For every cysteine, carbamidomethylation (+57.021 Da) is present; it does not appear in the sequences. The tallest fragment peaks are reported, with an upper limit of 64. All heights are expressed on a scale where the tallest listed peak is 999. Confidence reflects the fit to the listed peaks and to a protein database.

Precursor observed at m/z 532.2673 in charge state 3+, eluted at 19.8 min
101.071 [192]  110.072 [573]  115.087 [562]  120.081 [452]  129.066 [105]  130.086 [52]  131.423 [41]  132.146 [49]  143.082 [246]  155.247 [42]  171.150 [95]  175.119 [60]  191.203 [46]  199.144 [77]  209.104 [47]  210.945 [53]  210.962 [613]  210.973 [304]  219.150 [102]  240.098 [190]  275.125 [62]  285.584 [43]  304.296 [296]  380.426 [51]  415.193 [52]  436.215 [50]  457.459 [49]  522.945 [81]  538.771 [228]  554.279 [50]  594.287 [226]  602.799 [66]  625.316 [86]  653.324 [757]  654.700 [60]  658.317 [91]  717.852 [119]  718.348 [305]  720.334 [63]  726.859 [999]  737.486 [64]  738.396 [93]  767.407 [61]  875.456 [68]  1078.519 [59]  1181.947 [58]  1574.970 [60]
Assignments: 101.071 is immonium Q; 110.072 is immonium H; 115.087 is a1; 120.081 is immonium F; 143.082 is b1; 175.119 is y1; 538.771 is y9++; 554.279 is y4; 594.287 is y10-NH3++; 602.799 is y10++; 625.316 is y5; 653.324 is y11++; 717.852 is y12-H2O++; 718.348 is y12-NH3++; 720.334 is b6; 726.859 is y12++; 738.396 is y6; 875.456 is y7
Leading candidate: [Carbamyl]-VFTQNSHLANHQR - secure
Mods: carbamylation on the N-terminus
Molecular formula: C67H103N25O21
Theoretical neutral mass: 1593.7760 Da
Share of listed intensity explained: 64%
Observed mass: 1593.780 Da
Order not fixed by the main ion series: N5-S6, N10-Q12

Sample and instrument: Source organism: Homo sapiens. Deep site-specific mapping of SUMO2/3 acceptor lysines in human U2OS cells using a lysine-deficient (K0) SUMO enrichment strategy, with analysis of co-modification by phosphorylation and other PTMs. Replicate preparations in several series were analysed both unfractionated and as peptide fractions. Sample conditions: strain: U2OS; material: cells; method: Q Exactive HF; fraction: F6. enzyme=trypsin. Peptides were fragmented with HCD.